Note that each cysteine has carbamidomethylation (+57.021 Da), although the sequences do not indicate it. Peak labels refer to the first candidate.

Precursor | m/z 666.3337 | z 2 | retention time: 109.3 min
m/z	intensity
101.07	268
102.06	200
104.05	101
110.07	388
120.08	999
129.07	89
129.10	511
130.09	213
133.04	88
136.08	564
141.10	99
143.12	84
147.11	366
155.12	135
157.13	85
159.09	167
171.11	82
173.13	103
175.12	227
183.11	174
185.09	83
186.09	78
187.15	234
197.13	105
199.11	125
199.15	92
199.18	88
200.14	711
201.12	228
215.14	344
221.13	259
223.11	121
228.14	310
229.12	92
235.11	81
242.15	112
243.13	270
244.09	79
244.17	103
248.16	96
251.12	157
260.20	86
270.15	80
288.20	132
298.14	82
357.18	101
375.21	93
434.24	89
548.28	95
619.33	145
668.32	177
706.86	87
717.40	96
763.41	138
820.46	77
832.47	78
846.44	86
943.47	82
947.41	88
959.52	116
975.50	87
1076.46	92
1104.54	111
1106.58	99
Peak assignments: 147.11 y1 +K | 248.16 y2 +T | 434.24 y3 +W | 548.28 y4 +N | 619.33 y5 +A | 975.50 y8 +DQI | 1104.54 y9 +E | 228.14 b2 +NL | 357.18 b3 +E | 129.10 y1-H2O | 130.09 y1-NH3 | 200.14 a2 | 101.07 Imm-Q | 102.06 Imm-E | 159.09 Imm-W
Best hit: NLEDQIANWTK
Certainty: near certain, 99%
Modifications: none | Formula: C58H90N16O20 | Precursor mass error: +0.8 ppm | Explained intensity: 31% | Cleavages seen: 7 of 10 | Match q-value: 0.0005 | Species: Candida albicans | Precursor neutral mass: 1330.653 Da

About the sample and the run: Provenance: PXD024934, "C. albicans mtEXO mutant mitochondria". The sample derives from Candida albicans. The sample: material: isolated mitochondria; extract: FASP trypsin digest. Protease: trypsin. Mass spectrometer LTQ Orbitrap Elite, fragmentation HCD.